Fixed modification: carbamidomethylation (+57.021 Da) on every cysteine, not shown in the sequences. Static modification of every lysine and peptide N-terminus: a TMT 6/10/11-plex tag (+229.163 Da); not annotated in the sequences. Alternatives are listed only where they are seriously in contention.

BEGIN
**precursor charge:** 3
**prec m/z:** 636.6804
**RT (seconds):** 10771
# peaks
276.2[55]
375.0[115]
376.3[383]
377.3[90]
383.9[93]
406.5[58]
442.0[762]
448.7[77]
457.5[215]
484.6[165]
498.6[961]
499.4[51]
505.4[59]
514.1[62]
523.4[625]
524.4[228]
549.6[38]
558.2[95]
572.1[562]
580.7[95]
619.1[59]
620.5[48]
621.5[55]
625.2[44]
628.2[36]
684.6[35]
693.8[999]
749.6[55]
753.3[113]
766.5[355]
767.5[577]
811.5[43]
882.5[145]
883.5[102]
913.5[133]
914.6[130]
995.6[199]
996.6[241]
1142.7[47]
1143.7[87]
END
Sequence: HSDLEALFQDFK
Match confidence: very strong, 99%
PTMs: only the fixed ones
Formula: C82[13C]8H136N18[15N]2O25
Monoisotopic mass: 1907.0195 Da
Mass error: -0.0 ppm
Explained intensity: 75%
Cleavages seen: 6 of 11
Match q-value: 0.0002
Neutral mass: 1907.019 Da
Order taken from the database: H1-E5, Q9-D10
Labelled peaks:
- y(1), 376.3
- y(1) M+1, 377.3
- y(4)^2, 383.9
- b(5)^2, 406.5
- b(6)^2, 442.0
- y(5)^2, 457.5
- b(7)^2, 498.6
- y(6)^2, 514.1
- y(2), 523.4
- y(2) M+1, 524.4
- y(7)^2, 549.6
- b(8)^2, 572.1
- y(3)-18, 620.5
- y(3)-17, 621.5
- b(10)-18^2, 684.6
- b(10)^2, 693.8
- y(4), 766.5
- b(5), 811.5
- b(6), 882.5
- b(6) M+1, 883.5
- y(5), 913.5
- b(7), 995.6
- b(8), 1142.7

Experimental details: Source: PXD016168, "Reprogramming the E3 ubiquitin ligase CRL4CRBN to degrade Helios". organism=Homo sapiens. Conditions of this sample: run type: fraction series; strain: Jurkat; material: cells; health: T-cell acute lymphoblastic leukemia cell line; time: 4 hours; tmt channels: vehicle (DMSO) x3, ALV1 1 µM, ALV2 1 µM; fraction: 15. Proteolysis was carried out with trypsin. The peptide ions were fragmented by CID; the mass spectrometer was Orbitrap Fusion Lumos. Fragment m/z values are accurate only to about 0.5.